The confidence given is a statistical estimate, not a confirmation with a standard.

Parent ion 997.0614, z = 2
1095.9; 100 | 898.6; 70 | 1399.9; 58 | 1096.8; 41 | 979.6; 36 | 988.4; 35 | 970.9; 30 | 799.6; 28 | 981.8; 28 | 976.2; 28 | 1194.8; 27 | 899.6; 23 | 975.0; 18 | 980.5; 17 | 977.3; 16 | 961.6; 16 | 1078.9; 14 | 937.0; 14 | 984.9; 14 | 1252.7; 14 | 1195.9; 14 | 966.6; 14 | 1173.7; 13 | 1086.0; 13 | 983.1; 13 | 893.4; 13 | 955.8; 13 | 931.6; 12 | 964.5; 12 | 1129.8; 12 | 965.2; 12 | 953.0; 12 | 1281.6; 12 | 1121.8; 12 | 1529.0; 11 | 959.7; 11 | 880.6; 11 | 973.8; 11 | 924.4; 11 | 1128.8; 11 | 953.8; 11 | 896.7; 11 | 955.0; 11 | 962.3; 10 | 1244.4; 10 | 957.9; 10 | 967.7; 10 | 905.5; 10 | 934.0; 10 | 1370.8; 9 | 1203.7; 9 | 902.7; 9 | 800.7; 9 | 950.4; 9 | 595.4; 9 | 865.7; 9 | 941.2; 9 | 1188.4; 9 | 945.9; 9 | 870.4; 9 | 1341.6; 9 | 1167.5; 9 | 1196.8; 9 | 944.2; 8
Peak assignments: none made
Interpretation: unassigned
Observed mass: 1992.108 Da

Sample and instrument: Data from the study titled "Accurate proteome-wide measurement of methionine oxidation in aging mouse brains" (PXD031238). Origin (species): Mus musculus. Recorded for this sample: strain: C57BL/6; material: brain cortex. Proteins were digested with trypsin. The spectra come from Orbitrap Fusion Lumos, and fragmentation was by CID. Expect fragment mass errors of up to 0.5 m/z.